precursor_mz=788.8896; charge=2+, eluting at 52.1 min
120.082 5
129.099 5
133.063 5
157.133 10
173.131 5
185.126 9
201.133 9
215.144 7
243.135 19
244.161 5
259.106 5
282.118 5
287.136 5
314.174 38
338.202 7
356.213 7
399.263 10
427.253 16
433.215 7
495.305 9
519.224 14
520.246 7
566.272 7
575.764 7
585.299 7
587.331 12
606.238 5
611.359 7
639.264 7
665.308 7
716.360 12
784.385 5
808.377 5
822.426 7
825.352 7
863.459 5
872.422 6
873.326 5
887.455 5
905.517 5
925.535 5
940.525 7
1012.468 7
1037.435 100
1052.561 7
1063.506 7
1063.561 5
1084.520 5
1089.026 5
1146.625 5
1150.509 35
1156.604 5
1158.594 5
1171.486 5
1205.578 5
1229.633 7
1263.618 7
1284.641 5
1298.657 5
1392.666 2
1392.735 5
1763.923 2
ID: ALEILPDC(+57.02)VC(+57.02)TSAK
How sure: 0.90
Calculated monoisotopic mass: 1575.7637 Da
Error: +0.6 ppm
Bonds covered: 5 of 13
Residues the ladder does not order: A1-L2, P6-D7, C8-K14
Ion assignments: 157.13 -> a2+, 185.13 -> b2+, 243.14 -> int LE, 314.17 -> b3+, 427.25 -> b4+, 519.22 -> y9++, 575.76 -> y10++, 825.35 -> y7+, 1037.44 -> y9+, 1150.51 -> y10+, 1263.62 -> y11+, 1392.67 -> y12+

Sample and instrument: Sample origin: Cyprinus carpio. Conditions of this sample: material: skin mucus; treatment: Ichthyophthirius multifiliis exposure by cohabitation; time: 9 days post-exposure; group: exposed 9 days. Protease used: trypsin. MS used: TripleTOF 5600.